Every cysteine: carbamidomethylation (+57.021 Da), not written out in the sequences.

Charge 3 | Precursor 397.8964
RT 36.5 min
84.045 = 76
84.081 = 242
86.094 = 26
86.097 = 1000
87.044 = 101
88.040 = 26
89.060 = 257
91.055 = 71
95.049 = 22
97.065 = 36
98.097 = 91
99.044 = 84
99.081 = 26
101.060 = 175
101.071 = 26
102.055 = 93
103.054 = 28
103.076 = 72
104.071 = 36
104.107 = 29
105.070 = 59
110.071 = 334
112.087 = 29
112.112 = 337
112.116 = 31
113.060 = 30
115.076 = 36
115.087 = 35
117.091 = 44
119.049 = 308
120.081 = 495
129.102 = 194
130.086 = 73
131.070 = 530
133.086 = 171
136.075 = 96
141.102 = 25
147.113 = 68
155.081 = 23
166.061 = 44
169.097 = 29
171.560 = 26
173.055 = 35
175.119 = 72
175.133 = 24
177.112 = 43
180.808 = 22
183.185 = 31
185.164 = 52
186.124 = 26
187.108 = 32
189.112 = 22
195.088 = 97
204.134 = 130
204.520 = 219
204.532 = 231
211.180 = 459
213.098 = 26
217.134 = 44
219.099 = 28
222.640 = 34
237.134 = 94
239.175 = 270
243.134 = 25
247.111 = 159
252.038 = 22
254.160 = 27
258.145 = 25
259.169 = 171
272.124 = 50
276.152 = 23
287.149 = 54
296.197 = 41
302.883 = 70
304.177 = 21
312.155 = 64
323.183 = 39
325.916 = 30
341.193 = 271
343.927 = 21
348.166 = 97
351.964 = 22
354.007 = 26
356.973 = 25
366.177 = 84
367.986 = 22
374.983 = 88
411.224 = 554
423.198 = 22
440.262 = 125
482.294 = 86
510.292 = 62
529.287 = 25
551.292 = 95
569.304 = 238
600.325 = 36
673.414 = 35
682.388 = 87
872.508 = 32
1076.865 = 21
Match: [Delta:H(2)C(2)]-VLGDVIEVHGK (confidence 0.90)
Mods: an acetaldehyde adduct on the N-terminus; Explained intensity: 48%; Backbone bonds with an ion: 9 of 10; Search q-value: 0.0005; Protein match: Alpha-crystallin B chain (Cryab, P23927); Position in protein: 93-103; Taxon: Mus musculus
Peak annotations: {"imm(E-H2O)": 84.045, "imm(K-NH3)": 84.081, "imm(L/I)": 86.097, "imm(D)": 88.040, "a1": 98.097, "imm(E)": 102.055, "imm(H)": 110.071, "y1-H2O": 129.102, "y1-NH3": 130.086, "y1": 147.113, "y2-H2O": 186.124, "y2-NH3": 187.108, "y2": 204.134, "a2": 211.180, "b2": 239.175, "internal GDV": 272.124, "y5-H2O 2+": 276.152, "b3": 296.197, "y3-H2O": 323.183, "y3": 341.193, "internal EVH-H2O": 348.166, "internal EVH": 366.177, "b4": 411.224, "internal EVHG": 423.198, "y4": 440.262, "a5": 482.294, "b5": 510.292, "y5-H2O": 551.292, "y5": 569.304, "y6": 682.388}

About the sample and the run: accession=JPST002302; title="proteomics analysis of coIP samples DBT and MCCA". The sample under study is from Mus musculus. Recorded for this sample: genotype: wild type; treatment: IgG control pull-down. The sample was digested using trypsin. Instrument and fragmentation method: Q Exactive, HCD.